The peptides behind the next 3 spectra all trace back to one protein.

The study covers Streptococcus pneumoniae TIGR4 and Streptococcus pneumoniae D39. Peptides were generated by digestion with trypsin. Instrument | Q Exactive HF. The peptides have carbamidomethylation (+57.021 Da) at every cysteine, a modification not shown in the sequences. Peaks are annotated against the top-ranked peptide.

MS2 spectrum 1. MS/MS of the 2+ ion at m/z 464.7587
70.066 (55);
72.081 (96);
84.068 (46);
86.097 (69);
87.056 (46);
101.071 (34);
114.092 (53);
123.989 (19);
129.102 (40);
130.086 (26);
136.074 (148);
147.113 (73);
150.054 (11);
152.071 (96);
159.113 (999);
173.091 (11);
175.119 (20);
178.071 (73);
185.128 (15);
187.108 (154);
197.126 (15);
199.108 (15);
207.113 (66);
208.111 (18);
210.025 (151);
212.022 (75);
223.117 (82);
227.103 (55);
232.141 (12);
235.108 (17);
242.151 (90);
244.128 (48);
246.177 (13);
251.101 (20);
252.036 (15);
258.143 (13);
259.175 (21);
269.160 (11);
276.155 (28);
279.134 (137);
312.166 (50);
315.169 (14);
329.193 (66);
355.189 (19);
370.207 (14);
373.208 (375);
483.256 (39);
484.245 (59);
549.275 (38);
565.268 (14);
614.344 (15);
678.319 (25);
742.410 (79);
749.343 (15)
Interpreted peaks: 70.066 (immonium P), 72.081 (immonium V), 86.097 (immonium L/I), 101.071 (immonium Q), 129.102 (y1-H2O), 130.086 (y1-NH3), 147.113 (y1), 159.113 (a2), 185.128 (internal AI), 187.108 (b2), 199.108 (internal PE-CO), 227.103 (internal PE), 242.151 (internal IQ), 244.128 (b3), 258.143 (y2-H2O), 276.155 (y2), 315.169 (b4), 370.207 (internal GAIQ), 373.208 (y3), 483.256 (y4-H2O), 484.245 (y4-NH3), 614.344 (y5), 742.410 (y7)
Sequence: SVGAIQPEK
Conf.: almost certain, 99%

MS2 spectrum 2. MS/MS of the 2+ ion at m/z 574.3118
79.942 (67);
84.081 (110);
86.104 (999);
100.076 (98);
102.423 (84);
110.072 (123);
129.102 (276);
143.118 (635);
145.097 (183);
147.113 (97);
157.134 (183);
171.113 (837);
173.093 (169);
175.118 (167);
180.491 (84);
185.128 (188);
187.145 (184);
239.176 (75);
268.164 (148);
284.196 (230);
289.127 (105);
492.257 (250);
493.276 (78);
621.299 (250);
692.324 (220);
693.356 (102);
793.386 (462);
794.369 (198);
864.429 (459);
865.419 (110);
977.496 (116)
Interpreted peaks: 143.118 (a2), 145.097 (internal AT-CO), 157.134 (internal AL-CO), 171.113 (b2), 173.093 (internal AT), 175.118 (y1), 185.128 (internal AL), 284.196 (b3), 289.127 (y2-NH3), 492.257 (y4), 621.299 (y5), 793.386 (y7), 864.429 (y8), 977.496 (y9)
Sequence: VALATAESVMR
Conf.: almost certain, 99%

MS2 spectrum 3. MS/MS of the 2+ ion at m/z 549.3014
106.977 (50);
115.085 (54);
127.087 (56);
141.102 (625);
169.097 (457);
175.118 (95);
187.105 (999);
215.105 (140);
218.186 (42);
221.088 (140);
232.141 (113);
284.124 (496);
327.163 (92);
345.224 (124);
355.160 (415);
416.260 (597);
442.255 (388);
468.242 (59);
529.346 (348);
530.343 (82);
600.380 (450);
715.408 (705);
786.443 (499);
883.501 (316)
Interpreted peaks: 141.102 (internal PA-CO), 169.097 (internal PA), 175.118 (y1), 187.105 (a2), 215.105 (b2), 232.141 (y2), 284.124 (internal PAD), 345.224 (y3), 355.160 (internal PADA), 416.260 (y4), 442.255 (y9^2), 468.242 (internal PADAI), 529.346 (y5), 600.380 (y6), 715.408 (y7), 786.443 (y8), 883.501 (y9)
Sequence: DVPADAIAIGR
Conf.: almost certain, 99%

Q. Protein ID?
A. Bifunctional protein GlmU (glmU, Q04KU2, Streptococcus pneumoniae).

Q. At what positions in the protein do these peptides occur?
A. SVGAIQPEK (39-47), VALATAESVMR (230-240), DVPADAIAIGR (429-439).

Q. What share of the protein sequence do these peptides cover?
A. That is 31 of 459 residues, so 7%.